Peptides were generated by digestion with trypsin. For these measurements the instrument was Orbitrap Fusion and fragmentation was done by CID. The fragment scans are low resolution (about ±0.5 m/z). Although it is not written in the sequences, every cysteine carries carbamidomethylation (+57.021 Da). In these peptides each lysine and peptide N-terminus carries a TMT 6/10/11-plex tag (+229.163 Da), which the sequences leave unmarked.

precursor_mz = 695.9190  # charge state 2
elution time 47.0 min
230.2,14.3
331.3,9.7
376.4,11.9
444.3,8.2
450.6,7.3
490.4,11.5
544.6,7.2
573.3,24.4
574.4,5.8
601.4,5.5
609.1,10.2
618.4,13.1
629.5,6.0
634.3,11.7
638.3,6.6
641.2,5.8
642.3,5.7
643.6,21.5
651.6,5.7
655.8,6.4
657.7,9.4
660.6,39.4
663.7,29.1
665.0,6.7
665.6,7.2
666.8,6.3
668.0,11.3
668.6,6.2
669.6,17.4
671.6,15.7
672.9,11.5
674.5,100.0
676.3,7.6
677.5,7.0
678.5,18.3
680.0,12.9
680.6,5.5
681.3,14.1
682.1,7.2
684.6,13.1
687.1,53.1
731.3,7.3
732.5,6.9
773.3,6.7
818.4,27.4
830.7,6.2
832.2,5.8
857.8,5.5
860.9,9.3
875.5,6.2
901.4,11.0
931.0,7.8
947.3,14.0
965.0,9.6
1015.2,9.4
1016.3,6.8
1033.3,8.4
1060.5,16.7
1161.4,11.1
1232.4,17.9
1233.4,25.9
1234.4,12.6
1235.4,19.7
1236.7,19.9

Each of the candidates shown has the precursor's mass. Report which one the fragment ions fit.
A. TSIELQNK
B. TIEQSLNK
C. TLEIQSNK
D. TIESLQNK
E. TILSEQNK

Candidate D: TIESLQNK.

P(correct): 0.99
Peaks accounted for: y(1) 376.4; y(2) 490.4; y(3) 618.4; y(4) 731.3; y(5) 818.4; y(6) 947.3; y(7) 1060.5; b(1) 331.3; b(2) 444.3; b(3) 573.3; b(4) 660.6; b(5) 773.3; b(6) 901.4; y(3)-NH3 601.4; parent-H2O++ 687.1; b(3) M+1 574.4